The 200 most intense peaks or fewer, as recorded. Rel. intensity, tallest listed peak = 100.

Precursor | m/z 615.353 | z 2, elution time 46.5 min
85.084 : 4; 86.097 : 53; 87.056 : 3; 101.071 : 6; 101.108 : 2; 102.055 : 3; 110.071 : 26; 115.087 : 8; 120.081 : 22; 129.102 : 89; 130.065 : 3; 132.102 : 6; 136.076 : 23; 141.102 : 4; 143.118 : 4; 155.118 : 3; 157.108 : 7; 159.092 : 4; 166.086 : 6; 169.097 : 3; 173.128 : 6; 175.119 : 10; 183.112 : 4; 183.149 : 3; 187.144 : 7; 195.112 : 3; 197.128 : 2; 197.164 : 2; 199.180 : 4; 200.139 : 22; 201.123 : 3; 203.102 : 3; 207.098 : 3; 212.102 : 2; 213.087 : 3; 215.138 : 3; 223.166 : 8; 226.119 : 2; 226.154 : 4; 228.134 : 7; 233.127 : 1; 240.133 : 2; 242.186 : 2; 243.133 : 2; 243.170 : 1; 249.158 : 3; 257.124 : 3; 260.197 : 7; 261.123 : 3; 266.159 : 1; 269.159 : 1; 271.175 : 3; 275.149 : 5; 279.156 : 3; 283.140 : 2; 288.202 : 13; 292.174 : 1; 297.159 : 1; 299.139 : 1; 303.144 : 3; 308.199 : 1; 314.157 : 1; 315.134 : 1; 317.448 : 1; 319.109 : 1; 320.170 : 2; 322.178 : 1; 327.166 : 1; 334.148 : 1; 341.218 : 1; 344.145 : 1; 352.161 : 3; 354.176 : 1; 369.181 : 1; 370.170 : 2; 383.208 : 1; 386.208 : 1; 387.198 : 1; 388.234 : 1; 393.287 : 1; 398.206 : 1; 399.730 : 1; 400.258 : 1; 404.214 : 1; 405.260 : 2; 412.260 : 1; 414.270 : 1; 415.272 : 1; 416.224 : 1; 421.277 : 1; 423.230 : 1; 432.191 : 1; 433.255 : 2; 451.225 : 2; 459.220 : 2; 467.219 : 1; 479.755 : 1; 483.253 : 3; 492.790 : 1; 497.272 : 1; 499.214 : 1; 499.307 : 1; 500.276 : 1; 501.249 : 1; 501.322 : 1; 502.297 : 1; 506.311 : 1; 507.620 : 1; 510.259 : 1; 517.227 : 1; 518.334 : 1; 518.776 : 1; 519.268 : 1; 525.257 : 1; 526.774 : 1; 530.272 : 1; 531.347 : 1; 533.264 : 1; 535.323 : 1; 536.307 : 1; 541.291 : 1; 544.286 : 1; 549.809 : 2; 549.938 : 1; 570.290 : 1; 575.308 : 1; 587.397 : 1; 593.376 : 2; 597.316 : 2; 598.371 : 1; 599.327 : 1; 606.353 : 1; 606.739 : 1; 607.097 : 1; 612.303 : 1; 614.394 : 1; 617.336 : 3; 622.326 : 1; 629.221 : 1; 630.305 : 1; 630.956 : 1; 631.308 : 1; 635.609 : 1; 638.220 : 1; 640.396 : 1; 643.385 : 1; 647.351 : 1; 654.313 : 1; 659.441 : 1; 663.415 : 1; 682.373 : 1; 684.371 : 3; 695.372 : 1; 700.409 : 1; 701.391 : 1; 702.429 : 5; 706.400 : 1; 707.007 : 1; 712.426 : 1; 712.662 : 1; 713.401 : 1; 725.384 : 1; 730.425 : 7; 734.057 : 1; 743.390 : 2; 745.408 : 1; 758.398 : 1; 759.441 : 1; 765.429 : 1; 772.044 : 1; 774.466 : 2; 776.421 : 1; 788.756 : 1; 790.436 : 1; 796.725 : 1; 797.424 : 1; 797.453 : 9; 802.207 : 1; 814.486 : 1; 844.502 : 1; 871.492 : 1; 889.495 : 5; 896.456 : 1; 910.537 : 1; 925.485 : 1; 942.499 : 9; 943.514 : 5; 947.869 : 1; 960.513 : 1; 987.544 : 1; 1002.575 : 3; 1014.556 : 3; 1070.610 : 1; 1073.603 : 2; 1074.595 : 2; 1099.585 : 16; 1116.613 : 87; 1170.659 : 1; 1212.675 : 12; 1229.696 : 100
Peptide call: RYIPSLPDRI
Est. probability: 0.99
Mods: none
Chemical formula: C56H92N16O15
Theoretical neutral mass: 1228.6928 Da
Intensity explained: 32%
Backbone bonds with an ion: 8 of 9
Taxon: Homo sapiens
Peak labels: 86.097 = immonium L/I | 132.102 = y1 | 136.076 = immonium Y | 271.175 = y2-NH3 | 288.202 = y2 | 292.174 = a2 | 303.144 = b2-NH3 | 320.170 = b2 | 386.208 = y3-NH3 | 405.260 = a3 | 416.224 = b3-NH3 | 433.255 = b3 | 483.253 = y4-NH3 | 500.276 = y4 | 510.259 = int(PSLPD) | 541.291 = b9-NH3++ | 549.809 = b9++ | 599.327 = b5-H2O | 606.353 = precursor-H2O++ | 617.336 = b5 | 700.409 = y6 | 702.429 = a6 | 712.426 = b6-H2O | 713.401 = b6-NH3 | 730.425 = b6 | 797.453 = y7 | 910.537 = y8 | 925.485 = b8-NH3 | 942.499 = b8 | 1073.603 = y9 | 1229.696 = precursor

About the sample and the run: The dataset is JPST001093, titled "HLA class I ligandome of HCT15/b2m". Origin (species): Homo sapiens. HLA class I complexes immunoprecipitated from cells with W6/32 antibody; bound peptides eluted and analysed by LC-MS/MS on a Q Exactive. Note that the peptides were measured with no protease digestion. Instrument = Q Exactive.